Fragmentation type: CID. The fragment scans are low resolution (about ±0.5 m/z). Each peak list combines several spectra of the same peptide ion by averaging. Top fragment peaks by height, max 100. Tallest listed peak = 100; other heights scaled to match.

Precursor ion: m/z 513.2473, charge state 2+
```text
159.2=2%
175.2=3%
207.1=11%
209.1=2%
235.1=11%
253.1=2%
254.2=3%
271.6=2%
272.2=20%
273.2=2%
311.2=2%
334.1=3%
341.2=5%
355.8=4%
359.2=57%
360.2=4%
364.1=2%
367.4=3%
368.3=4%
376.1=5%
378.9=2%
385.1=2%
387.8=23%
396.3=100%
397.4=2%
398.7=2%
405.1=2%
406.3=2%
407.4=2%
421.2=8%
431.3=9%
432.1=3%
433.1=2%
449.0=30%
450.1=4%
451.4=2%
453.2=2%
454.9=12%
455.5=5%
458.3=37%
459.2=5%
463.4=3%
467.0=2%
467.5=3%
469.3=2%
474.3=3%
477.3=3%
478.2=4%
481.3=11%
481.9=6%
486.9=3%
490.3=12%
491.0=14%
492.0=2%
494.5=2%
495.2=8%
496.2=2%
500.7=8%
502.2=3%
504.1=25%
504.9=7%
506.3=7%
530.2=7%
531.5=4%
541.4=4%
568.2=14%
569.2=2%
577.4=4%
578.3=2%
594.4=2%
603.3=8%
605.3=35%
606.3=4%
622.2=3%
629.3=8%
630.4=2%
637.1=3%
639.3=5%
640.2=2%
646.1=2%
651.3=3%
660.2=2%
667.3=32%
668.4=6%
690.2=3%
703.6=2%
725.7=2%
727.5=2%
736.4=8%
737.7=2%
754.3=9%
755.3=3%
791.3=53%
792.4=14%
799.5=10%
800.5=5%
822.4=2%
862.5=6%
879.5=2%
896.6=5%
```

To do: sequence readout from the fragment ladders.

The 2+ precursor ion, m/z 513.2473, has neutral mass 1024.480 Da.

For the y series, read from the C-terminus and start from water plus a proton (19.018):
y1 175.2: +156.2 = R
y2 272.2: +97.0 = P
y3 359.2: +87.0 = S
y4 458.3: +99.1 = V
y5 605.3: +147.0 = perhaps F, or M(+15.99)
y6 791.3: +186.0 = W
y7 862.5: +71.2 = A
The last y ion falls 163.0 short of MH+, which corresponds to Y

The b ladder begins at 1.007 (a proton) and is read from the N-terminus:
b ion 235.1: +234.1 = a gap of unknown composition
b ion 421.2: +186.1 = W
b ion 568.2: +147.0 = perhaps F, or M(+15.99)
b ion 667.3: +99.1 = V
b ion 754.3: +87.0 = S
Gap between the last b ion and the whole peptide (MH+, less water): 253.2 = a gap (could be P + R, in either order)

Together the steps give YAW(147.0 Da)VSPR, with each open stretch written as its mass.

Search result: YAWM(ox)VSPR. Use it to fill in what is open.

147.0 Da is M(ox), whose residues add up to 147.035.
Whole peptide: calculated 1024.480 Da, measured 1024.480.

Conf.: confident
Peak annotations:
m/z 175.2: y1
m/z 207.1: a2
m/z 235.1: b2
m/z 254.2: y2-H2O
m/z 272.2: y2
m/z 341.2: y3-H2O
m/z 359.2: y3
m/z 360.2: y3 iso1
m/z 396.3: y6++
m/z 421.2: b3
m/z 458.3: y4
m/z 459.2: y4 iso1
m/z 504.1: prec-H2O++
m/z 568.2: b4
m/z 569.2: b4 iso1
m/z 605.3: y5
m/z 606.3: y5 iso1
m/z 639.3: a5
m/z 667.3: b5
m/z 668.4: b5 iso1
m/z 736.4: b6-H2O
m/z 754.3: b6
m/z 755.3: b6 iso1
m/z 791.3: y6
m/z 792.4: y6 iso1
m/z 862.5: y7